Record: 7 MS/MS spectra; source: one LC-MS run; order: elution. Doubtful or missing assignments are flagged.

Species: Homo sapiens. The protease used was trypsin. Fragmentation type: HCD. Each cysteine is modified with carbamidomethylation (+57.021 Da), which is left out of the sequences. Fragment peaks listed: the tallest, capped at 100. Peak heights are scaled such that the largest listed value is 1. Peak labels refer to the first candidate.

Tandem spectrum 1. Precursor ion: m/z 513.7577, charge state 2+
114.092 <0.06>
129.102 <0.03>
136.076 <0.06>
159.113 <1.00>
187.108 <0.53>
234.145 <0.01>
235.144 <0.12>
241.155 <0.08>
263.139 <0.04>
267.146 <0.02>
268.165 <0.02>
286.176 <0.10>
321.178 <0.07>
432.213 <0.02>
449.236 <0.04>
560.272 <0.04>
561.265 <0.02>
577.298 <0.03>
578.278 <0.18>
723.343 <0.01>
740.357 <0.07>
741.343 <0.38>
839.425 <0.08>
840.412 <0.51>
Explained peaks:
a2: 159.11
b2: 187.11
y7: 840.41
y6: 741.34
b5: 578.28
int(VY-CO): 235.14
b3: 286.18
y3: 321.18
imm Y: 136.08
b5-H2O: 560.27
b4: 449.24
int(VY): 263.14
y1-H2O: 129.10
y4-NH3: 432.21
b3-H2O: 268.17
y2: 234.15
What it could be:
* SVVYQ[Deamidated]QSSK, 90%
* SVVYQQ[Deamidated]SSK, 10%

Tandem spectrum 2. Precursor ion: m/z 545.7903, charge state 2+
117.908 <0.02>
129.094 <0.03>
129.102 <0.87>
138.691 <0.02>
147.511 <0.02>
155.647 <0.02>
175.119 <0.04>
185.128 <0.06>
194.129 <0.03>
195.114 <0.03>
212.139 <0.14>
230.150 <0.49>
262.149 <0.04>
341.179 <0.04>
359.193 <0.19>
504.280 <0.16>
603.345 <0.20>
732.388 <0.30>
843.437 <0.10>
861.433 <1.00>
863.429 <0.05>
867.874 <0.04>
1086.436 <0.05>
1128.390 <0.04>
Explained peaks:
y7: 861.43
b2: 230.15
y6: 732.39
y5: 603.35
b3: 359.19
y4: 504.28
b2-H2O: 212.14
y2: 262.15
b3-H2O: 341.18
y1: 175.12
What it could be:
* TKQ[Deamidated]EVEISR, 99%

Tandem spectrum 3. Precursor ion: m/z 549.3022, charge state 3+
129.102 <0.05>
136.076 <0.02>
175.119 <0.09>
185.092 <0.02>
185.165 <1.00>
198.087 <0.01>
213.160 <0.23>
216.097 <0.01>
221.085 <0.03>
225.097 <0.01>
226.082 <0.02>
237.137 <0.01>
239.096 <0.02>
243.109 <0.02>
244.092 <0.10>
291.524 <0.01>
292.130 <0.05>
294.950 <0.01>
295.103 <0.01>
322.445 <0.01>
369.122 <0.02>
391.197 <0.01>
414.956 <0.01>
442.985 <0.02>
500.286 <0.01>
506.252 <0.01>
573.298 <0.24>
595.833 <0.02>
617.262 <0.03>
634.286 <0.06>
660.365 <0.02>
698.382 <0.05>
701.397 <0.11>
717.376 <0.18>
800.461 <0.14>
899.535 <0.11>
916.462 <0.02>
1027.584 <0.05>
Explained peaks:
a2: 185.17
y5: 573.30
b2: 213.16
y12²⁺: 717.38
y7: 800.46
y6: 701.40
y8: 899.54
int(N[Deamidated]Q): 244.09
y1: 175.12
int(QY): 292.13
y9: 1027.58
y10²⁺: 595.83
imm Y: 136.08
int(YQV): 391.20
int(N[Deamidated]Q-CO): 216.10
What it could be:
* VIN[Deamidated]QYQVVKPTAER, 55%
* VINQ[Deamidated]YQVVKPTAER, 40%

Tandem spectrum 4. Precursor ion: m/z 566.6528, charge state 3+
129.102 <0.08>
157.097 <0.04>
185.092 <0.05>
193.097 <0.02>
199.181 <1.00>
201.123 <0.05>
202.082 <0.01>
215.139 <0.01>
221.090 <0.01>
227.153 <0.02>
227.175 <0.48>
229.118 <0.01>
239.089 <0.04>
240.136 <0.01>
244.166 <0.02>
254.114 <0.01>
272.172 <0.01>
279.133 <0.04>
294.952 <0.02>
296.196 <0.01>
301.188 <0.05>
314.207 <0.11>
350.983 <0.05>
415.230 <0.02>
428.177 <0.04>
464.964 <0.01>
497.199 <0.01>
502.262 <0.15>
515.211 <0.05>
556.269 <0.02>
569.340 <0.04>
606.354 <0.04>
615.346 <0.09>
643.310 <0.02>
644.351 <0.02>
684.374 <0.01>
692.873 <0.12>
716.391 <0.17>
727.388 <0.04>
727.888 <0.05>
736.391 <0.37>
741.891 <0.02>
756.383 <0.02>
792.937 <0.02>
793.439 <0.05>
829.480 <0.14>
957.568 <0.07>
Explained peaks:
a2: 199.18
b2: 227.18
y14²⁺: 736.39
y7: 716.39
y5: 502.26
y8: 829.48
y13²⁺: 692.87
b3: 314.21
y6: 615.35
y1-H2O: 129.10
y9: 957.57
b14²⁺: 727.89
int(SP): 185.09
int(LS): 201.12
y3: 301.19
y14-H2O²⁺: 727.39
int(SP-CO): 157.10
int(PSNE): 428.18
y12²⁺: 644.35
int(PSNEK): 556.27
y15²⁺: 792.94
y4: 415.23
y2: 244.17
int(LT): 215.14
b3-H2O: 296.20
int(SN): 202.08
What it could be:
* LLSPSNEKLTISNGPK, 99%

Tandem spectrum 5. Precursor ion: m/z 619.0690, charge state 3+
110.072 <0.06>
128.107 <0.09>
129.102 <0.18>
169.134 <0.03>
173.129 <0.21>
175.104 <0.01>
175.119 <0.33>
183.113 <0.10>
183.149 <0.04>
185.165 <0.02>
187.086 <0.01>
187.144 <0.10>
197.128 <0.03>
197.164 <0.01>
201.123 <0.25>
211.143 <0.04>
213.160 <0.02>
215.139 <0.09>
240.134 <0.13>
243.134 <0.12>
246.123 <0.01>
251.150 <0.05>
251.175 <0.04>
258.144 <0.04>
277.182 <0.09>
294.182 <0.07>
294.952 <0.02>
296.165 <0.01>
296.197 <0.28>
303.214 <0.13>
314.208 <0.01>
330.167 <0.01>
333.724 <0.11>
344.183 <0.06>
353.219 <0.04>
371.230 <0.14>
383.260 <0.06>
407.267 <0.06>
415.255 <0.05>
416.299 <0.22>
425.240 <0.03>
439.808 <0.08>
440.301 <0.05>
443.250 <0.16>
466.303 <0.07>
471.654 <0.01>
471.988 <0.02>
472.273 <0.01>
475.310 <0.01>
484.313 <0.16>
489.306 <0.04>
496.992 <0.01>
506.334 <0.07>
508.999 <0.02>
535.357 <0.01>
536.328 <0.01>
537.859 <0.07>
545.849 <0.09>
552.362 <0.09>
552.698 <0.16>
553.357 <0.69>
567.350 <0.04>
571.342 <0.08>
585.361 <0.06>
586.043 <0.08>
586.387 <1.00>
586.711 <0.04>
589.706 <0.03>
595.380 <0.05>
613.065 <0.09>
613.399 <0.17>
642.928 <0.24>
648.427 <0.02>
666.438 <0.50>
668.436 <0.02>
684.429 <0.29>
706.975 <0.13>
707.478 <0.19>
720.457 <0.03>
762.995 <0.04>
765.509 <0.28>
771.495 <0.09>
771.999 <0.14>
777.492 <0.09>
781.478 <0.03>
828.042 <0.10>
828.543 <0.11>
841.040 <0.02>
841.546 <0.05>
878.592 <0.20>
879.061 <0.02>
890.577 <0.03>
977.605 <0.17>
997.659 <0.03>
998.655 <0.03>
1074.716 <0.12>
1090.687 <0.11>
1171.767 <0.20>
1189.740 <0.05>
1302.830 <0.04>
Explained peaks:
y10²⁺: 586.39
y4: 553.36
y5: 666.44
y1: 175.12
b6: 684.43
b3-H2O: 296.20
y6: 765.51
b2: 201.12
y11²⁺: 642.93
y3: 416.30
a2: 173.13
y10: 1171.77
y7: 878.59
y12²⁺ isotope: 707.48
precursor-NH3³⁺: 613.40
b9: 977.61
b4: 443.25
y14³⁺ isotope: 552.70
int(LEKL): 484.31
int(LEK): 371.23
y13²⁺ isotope: 772.00
int(EK-H2O): 240.13
y12²⁺: 706.98
y2: 303.21
int(LE): 243.13
y9: 1074.72
y14²⁺ isotope: 828.54
y5²⁺: 333.72
b10: 1090.69
b2-H2O: 183.11
y14²⁺: 828.04
int(TL-CO): 187.14
y14³⁺: 552.36
y13²⁺: 771.50
precursor-H2O³⁺: 613.07
y4²⁺: 277.18
b10²⁺: 545.85
int(TL): 215.14
y15³⁺: 586.04
b5: 571.34
int(PPV): 294.18
int(PPVLV): 506.33
y9²⁺: 537.86
int(LPPV): 407.27
y6²⁺: 383.26
int(TLE): 344.18
imm H: 110.07
int(LH): 251.15
b11²⁺: 595.38
a4: 415.26
b9²⁺: 489.31
int(LP-CO): 183.15
int(LEK-H2O): 353.22
int(EK): 258.14
int(LP): 211.14
b12: 1302.83
b4-H2O: 425.24
b13²⁺: 720.46
int(PV): 197.13
b7: 781.48
int(PV-CO): 169.13
int(VL-CO): 185.17
b15²⁺: 841.04
int(VL): 213.16
int(TLEK): 472.27
b3: 314.21
y4-NH3: 536.33
What it could be:
* VTLEKLPPVLVLHLKR, 99%

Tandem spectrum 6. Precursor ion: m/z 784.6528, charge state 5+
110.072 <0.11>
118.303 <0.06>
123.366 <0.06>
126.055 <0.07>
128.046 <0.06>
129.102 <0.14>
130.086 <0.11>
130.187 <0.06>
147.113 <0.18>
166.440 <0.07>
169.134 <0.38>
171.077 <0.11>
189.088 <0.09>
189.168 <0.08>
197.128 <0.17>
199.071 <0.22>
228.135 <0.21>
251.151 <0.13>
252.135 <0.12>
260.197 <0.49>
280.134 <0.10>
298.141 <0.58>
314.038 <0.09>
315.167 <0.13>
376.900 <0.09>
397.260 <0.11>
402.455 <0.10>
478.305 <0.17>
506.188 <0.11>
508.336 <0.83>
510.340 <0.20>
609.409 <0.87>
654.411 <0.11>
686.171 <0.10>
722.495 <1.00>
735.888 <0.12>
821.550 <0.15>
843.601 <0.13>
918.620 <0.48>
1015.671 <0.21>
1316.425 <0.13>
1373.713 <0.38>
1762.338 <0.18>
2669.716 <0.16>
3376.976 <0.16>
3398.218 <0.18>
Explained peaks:
y6: 722.50
y5: 609.41
y9²⁺: 508.34
b3-H2O: 298.14
y2: 260.20
y8: 918.62
int(PV-CO): 169.13
b2-H2O: 199.07
y9: 1015.67
int(VQ): 228.14
y4: 510.34
y1: 147.11
int(PV): 197.13
y7: 821.55
y1-H2O: 129.10
int(SVQ): 315.17
int(LH): 251.15
y1-NH3: 130.09
y3: 397.26
imm H: 110.07
a2: 189.09
What it could be:
* ESVQGYTTKTKQEVEISRRVTLEKLPPVLVLHLK, 90%

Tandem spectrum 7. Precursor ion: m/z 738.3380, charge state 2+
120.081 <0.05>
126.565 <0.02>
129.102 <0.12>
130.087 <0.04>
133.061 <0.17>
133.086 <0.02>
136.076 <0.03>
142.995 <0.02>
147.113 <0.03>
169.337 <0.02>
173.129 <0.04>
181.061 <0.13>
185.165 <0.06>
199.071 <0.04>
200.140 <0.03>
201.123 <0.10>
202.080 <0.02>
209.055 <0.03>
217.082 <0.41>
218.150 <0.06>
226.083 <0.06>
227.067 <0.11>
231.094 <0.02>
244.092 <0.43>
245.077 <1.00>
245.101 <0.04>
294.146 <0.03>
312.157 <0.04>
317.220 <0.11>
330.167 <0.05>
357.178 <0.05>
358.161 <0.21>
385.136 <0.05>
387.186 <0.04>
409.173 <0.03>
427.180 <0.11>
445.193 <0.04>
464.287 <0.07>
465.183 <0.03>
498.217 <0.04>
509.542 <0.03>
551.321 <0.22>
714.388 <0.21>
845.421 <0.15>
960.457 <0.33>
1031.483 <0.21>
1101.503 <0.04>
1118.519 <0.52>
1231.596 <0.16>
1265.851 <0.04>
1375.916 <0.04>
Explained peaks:
b2: 245.08
y10: 1118.52
a2: 217.08
y8: 960.46
y5: 551.32
y9: 1031.48
b3: 358.16
y6: 714.39
y11: 1231.60
y7: 845.42
y1-H2O: 129.10
b2-H2O: 227.07
b4-H2O: 427.18
y3: 317.22
y2-NH3: 201.12
y4: 464.29
y2: 218.15
a3: 330.17
imm F: 120.08
b4: 445.19
int(LSAD): 387.19
b5-H2O: 498.22
y10-NH3: 1101.50
y1-NH3: 130.09
y1: 147.11
imm Y: 136.08
y2-H2O: 200.14
What it could be:
* DQ[Deamidated]LSADMYSFVAK, 99%